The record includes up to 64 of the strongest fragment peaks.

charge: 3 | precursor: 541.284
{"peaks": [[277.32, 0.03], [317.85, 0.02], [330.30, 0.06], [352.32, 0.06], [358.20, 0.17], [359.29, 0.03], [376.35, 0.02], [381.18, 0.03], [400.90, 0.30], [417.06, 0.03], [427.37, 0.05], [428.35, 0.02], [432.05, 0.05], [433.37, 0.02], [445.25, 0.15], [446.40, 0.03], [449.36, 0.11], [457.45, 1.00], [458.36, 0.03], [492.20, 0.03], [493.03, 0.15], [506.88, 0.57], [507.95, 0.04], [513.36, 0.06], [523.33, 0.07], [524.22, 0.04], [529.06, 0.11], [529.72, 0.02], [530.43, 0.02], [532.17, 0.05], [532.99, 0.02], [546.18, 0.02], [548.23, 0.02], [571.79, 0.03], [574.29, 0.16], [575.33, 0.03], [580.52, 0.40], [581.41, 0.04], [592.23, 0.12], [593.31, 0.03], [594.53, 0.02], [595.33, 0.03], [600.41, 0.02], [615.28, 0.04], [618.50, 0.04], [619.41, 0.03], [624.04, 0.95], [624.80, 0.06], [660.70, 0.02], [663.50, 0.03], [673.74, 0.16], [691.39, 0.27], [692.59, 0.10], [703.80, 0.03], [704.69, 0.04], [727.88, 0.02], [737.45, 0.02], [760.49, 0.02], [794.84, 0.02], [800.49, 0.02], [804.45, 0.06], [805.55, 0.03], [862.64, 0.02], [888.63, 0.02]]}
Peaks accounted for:
800.49: y6
400.90: y6²⁺
457.45: y7²⁺
506.88: y8²⁺
580.52: y9²⁺
624.04: y10²⁺
673.74: y11²⁺
449.36: y11³⁺
529.06: b9²⁺
358.20: b3-H2O
445.25: b4-H2O
592.23: b5-H2O
691.39: b6-H2O
359.29: b3-H2O isotope
446.40: b4-H2O isotope
593.31: b5-H2O isotope
Likeliest peptide: EFVSFVLPHYIDR
How sure: probable
Close rivals: EFVSFVLPHYLDR (outside chance)
I/L variants: identical fragment masses.
PTMs: none | Molecular formula: C78H112N18O20 | Calculated mass: 1620.8300 Da | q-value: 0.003 | Observed mass: 1620.830 Da

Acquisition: The study's record names Bathymodiolus thermophilus and Bathymodiolus azoricus. Sample conditions: material: gill tissue. The digesting enzyme was trypsin. Expect fragment mass errors of up to 0.5 m/z.